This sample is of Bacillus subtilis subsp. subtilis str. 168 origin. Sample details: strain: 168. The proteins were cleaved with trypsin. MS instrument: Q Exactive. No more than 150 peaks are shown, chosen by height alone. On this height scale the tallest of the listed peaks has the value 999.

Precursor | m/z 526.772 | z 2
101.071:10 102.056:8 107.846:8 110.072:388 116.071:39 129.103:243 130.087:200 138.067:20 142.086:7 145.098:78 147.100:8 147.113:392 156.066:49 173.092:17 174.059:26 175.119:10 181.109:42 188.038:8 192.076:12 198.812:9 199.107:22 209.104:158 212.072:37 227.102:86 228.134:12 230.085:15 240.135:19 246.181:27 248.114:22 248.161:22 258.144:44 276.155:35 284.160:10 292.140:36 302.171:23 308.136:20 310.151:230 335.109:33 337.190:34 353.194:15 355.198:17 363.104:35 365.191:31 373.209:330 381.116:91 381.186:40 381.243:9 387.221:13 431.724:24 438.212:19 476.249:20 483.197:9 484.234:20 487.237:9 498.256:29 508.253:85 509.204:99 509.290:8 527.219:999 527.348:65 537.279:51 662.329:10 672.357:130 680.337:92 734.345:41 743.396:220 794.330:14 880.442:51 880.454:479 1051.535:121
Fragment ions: 147.113: y1, 276.155: y2, 373.209: y3, 672.357: y6, 743.396: y7, 880.454: y8, 476.249: y9^2+, 173.092: b2, 310.151: b3, 381.186: b4, 438.212: b5, 537.279: b6, 680.337: b7, 129.103: y1-18, 130.087: y1-17, 258.144: y2-18, 355.198: y3-18, 498.256: y4-18, 431.724: y8-18^2+, 292.140: b3-18, 662.329: b7-18, 145.098: a2, 353.194: a4, 181.109: int AH-28, 199.107: int PE-28, 209.104: int AH, 227.102: int PE, 228.134: int AGV, 365.191: int HAGV, 102.056: imm. E, 110.072: imm. H
Suggested sequence: TAHAGVE(me)PEK
Posterior probability: 90%
Competing matches: -
PTMs: methylation on E7 | Elemental formula: C45H73N13O16 | Bond coverage: 9 of 9 | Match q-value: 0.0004